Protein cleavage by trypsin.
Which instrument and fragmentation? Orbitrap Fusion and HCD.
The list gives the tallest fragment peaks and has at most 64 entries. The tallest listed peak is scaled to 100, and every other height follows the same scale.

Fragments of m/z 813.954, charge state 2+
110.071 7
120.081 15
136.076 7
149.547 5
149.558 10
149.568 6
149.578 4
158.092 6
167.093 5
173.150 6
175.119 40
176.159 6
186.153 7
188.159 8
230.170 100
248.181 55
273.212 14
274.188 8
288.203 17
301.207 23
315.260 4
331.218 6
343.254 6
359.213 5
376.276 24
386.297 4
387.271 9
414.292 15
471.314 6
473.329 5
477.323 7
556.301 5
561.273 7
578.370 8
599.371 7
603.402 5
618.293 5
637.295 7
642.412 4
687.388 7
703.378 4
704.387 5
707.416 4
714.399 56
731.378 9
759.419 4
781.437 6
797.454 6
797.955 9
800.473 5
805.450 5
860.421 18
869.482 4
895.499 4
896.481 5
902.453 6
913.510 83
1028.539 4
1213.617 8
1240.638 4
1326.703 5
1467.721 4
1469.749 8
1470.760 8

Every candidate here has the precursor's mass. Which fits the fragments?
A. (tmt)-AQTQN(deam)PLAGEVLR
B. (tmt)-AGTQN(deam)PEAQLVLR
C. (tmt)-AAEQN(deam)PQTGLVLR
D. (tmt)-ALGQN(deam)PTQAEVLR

D, peptide (tmt)-ALGQN(deam)PTQAEVLR. The counts of b and y ions that match are 6 for A, 6 for B, 6 for C and 13 for D.

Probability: 99%
Matched peaks: 158.092 is y1-NH3, 175.119 is y1, 230.170 is whole tag, 273.212 is a1, 288.203 is y2, 301.207 is b1, 386.297 is a2, 387.271 is y3, 414.292 is b2, 471.314 is b3, 599.371 is b4, 714.399 is b5, 895.499 is y8-H2O, 896.481 is y8-NH3, 913.510 is y8, 1028.539 is y9, 1213.617 is y11, 1240.638 is b10, 1326.703 is y12